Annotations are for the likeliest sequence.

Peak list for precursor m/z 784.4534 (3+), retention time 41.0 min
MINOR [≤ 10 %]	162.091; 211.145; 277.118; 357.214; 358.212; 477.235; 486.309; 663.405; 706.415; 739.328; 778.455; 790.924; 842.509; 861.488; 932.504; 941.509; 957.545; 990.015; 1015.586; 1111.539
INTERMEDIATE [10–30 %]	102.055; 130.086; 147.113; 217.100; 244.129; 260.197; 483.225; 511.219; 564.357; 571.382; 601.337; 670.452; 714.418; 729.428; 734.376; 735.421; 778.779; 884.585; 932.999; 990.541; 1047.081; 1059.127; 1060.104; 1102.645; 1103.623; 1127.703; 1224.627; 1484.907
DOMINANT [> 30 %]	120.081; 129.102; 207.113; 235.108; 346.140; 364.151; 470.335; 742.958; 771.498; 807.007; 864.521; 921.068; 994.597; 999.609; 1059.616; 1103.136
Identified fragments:
120.081 imm(F)
129.102 y1-H2O
999.609 y9
470.335 y4
771.498 y7
364.151 b3
207.113 a2
346.140 b3-H2O
994.597 y17(2+)
807.007 y14(2+)
921.068 y16(2+)
742.958 y13(2+)
235.108 b2
864.521 y15(2+)
147.113 y1
260.197 y2
884.585 y8
571.382 y5
217.100 b2-H2O
1059.127 y18(2+)
670.452 y6
735.421 y19(3+)
1102.645 y19(2+)
734.376 b12(2+)
511.219 b4
1127.703 y10
564.357 y10(2+)
1484.907 y13
1224.627 b10
601.337 internal PFLKD
714.418 internal PFLKDL
778.779 prec-NH3(3+)
130.086 y1-NH3
102.055 imm(E)
932.999 b16-NH3(2+)
244.129 internal DK
483.225 a4
486.309 internal KPFL
739.328 b6
477.235 internal SEFL
706.415 y18(3+)
277.118 internal EF
932.504 b16-H2O(2+)
663.405 y17(3+)
941.509 b16(2+)
211.145 internal PI
357.214 internal LDK
790.924 b13(2+)
1111.539 b9
358.212 internal PFL
ID: FSEFLDKPFLKDLTVTPIIK
Confidence: 90%
Modifications: none | Matched intensity: 86% | Backbone bonds with an ion: 17 of 19 | Protein's organism: Cellulophaga lytica | Observed mass: 2350.338 Da | Order not fixed by the main ion series: P8-F9, P17-I18

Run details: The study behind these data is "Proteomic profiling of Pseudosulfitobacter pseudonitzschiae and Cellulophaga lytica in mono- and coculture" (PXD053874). The study covers Cellulophaga lytica and Pseudosulfitobacter pseudonitzschiae. Recorded for this sample: material: cells from agar colonies; medium: RMAR agar (1.2% agar). Enzyme: trypsin. Spectra from Orbitrap Exploris 480, fragmentation method HCD.